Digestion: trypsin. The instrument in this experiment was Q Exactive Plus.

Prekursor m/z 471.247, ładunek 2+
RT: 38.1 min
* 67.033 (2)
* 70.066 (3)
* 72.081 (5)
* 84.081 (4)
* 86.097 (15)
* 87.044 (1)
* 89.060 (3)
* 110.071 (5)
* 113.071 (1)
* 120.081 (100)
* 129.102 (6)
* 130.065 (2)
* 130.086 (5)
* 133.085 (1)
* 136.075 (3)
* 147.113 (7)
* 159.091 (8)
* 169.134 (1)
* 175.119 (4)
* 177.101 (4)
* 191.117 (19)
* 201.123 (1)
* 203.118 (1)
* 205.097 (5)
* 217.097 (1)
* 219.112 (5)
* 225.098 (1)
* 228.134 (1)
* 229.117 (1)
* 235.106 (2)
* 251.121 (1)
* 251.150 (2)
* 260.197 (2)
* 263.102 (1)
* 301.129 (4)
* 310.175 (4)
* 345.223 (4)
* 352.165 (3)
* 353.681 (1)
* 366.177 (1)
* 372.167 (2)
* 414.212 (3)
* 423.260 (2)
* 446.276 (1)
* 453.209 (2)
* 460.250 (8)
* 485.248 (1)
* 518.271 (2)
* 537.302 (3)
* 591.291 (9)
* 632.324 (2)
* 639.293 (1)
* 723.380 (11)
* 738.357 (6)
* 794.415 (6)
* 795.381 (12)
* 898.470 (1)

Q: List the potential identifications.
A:
  FAWNLYK 99%

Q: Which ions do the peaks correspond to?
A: 84.081: imm. K-NH3, 86.097: imm. L/I, 120.081: imm. F, 129.102: y1-H2O, 130.086: y1-NH3, 136.075: imm. Y, 147.113: y1, 159.091: imm. W, 191.117: a2, 219.112: b2, 228.134: internal-NL, 301.129: internal-WN, 310.175: y2, 353.681: y5-NH3++, 372.167: internal-AWN, 414.212: internal-WNL, 423.260: y3, 485.248: internal-AWNL, 537.302: y4, 632.324: b5, 723.380: y5, 794.415: y6, 795.381: b6

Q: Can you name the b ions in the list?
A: b2, b5 and b6.

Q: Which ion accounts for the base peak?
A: mz=120.081; ion=imm. F; description=the immonium ion of phenylalanine

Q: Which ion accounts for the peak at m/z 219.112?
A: Assignment for m/z 219.112: b2, i.e. the first 2 residues (FA), charge 1+.

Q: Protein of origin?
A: Serpin domain-containing protein (NEZAVI_LOCUS7017, A0A9P0H802), residues 39 to 45.